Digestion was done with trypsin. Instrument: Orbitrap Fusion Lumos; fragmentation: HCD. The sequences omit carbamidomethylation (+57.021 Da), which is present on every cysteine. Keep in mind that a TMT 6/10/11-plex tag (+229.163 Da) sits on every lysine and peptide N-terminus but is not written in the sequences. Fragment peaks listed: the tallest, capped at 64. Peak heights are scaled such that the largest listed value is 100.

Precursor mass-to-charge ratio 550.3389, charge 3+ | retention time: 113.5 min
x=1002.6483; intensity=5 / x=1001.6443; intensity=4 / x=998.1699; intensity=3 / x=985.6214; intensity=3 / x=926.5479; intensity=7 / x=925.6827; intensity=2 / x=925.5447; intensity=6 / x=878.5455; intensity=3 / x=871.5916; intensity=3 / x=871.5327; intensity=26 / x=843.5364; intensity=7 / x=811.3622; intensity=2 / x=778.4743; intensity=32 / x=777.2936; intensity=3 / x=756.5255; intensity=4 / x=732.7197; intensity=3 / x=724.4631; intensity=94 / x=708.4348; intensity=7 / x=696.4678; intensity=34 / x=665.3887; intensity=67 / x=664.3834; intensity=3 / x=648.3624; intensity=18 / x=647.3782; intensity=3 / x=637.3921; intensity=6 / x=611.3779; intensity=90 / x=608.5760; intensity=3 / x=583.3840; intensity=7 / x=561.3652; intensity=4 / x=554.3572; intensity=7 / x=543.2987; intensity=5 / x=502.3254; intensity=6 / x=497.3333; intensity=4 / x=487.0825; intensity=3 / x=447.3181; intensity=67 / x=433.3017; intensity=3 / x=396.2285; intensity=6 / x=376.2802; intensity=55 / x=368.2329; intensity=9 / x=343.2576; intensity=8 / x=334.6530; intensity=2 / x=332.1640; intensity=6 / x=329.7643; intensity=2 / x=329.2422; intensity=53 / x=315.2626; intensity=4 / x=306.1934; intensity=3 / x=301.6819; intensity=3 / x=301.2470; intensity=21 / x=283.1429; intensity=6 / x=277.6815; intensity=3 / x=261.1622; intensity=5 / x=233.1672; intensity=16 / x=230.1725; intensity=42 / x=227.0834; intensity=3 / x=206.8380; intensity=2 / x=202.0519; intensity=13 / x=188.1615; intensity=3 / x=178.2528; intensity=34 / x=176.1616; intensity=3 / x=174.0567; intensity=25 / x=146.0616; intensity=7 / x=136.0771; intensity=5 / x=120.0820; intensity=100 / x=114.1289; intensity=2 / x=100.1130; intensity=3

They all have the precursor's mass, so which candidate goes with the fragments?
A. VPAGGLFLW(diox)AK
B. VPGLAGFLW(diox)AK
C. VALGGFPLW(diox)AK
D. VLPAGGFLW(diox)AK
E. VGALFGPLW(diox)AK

(A)

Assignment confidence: very likely
Fragment matches: [(120.0820, "immonium F"), (724.4631, "b6"), (611.3779, "b5"), (447.3181, "y2"), (665.3887, "y3"), (376.2802, "y1"), (329.2422, "b1"), (230.1725, "whole tag"), (696.4678, "a6"), (778.4743, "y4"), (871.5327, "b7"), (301.2470, "a1"), (648.3624, "y3-NH3"), (233.1672, "int(LF-CO)"), (554.3572, "b4"), (843.5364, "a7"), (583.3840, "a5"), (925.5447, "y5"), (283.1429, "int(PAGG)"), (396.2285, "int(PAGGL)"), (332.1640, "int(LW(diox))"), (543.2987, "int(PAGGLF)"), (261.1622, "int(LF)"), (497.3333, "b3"), (647.3782, "y3-H2O")]